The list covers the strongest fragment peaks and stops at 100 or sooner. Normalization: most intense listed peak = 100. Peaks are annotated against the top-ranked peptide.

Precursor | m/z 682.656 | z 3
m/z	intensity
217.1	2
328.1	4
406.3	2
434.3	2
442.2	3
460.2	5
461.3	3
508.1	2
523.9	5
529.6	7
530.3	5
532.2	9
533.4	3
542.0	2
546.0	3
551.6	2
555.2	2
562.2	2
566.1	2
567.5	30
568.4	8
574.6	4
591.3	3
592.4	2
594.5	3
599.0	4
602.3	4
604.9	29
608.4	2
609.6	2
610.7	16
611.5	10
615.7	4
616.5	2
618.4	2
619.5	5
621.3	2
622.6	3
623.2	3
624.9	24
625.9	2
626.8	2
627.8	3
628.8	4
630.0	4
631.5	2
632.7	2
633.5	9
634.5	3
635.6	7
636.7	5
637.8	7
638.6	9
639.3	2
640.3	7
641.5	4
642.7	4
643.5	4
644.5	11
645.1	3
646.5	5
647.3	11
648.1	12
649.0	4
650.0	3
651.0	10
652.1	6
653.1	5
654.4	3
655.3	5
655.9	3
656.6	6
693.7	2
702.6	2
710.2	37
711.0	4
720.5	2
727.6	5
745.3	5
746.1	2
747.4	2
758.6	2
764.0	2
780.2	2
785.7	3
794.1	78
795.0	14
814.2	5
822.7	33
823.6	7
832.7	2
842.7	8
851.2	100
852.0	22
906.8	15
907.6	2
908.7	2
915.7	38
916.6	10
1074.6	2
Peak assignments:
mz,ion
460.2,b5
532.2,y5
533.4,y5 isotope
567.5,y10++
610.7,y18+++
624.9,y11++ or b19+++
644.5,y19+++
647.3,y6
710.2,y13++
794.1,y15++
822.7,y16++
851.2,y17++
906.8,y18-H2O++ or y18-NH3++
915.7,y18++
Proposed peptide: DTEGGPAGLDSRNEDAGTKR
Conf.: confident
Chemical formula: C80H132N28O35
Matched intensity: 51%
Source protein: Protein phosphatase 1B (Ppm1b, Q99NF7)
Protein's organism: Mus musculus
Stretches of unproven order: P6-A7, G8-D10, S11-E14, A16-R20

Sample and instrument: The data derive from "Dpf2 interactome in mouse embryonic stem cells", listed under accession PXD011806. The biological material was derived from Mus musculus. Conditions of this sample: strain: E14; material: embryonic stem cells; extract: formaldehyde cross-linked FLAG affinity purification eluate, all gel bands. Protein digestion was performed with trypsin. Fragmentation was carried out by CID, with LTQ Orbitrap Velos as the instrument. The fragment scans are low resolution (about ±0.5 m/z).